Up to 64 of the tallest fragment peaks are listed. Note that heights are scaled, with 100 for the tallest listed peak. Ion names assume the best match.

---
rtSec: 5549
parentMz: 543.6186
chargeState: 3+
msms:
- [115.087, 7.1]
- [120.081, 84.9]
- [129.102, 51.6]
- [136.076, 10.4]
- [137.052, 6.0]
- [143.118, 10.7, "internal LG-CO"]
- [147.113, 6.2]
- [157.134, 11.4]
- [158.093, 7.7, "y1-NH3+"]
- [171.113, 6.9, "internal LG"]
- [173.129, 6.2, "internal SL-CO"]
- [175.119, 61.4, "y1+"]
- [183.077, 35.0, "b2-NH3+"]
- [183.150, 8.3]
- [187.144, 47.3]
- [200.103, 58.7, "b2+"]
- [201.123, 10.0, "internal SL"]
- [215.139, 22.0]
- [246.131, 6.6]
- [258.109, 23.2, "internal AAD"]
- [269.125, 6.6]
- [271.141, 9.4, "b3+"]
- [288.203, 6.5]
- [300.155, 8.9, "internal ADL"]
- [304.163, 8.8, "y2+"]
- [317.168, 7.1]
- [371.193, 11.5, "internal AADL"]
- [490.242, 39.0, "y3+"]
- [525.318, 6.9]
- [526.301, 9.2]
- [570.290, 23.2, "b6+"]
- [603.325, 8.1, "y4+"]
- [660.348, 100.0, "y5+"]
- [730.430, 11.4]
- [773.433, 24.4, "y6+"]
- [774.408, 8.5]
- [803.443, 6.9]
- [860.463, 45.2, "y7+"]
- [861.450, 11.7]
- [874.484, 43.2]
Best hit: AQAADLAQSLGIWER 99%
Modified residues: none
Chemical formula: C71H113N21O23
Precursor error: +1.3 ppm
Backbone bonds with an ion: 10 of 14
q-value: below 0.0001
Source protein: Hydroxypyruvate reductase (Pden_2195, A1B443)
Position in protein: 209-223
Organism: Paracoccus denitrificans
Precursor neutral mass: 1627.834 Da

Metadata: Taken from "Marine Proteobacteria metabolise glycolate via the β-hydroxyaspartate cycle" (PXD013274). Sampled organism(s): Paracoccus denitrificans PD1222. The sample: strain: PD1222; material: cells; time: mid-exponential phase; extract: SDS lysate, tryptic peptides (SP3). Protease for the digest: trypsin. Acquisition was done on Q Exactive.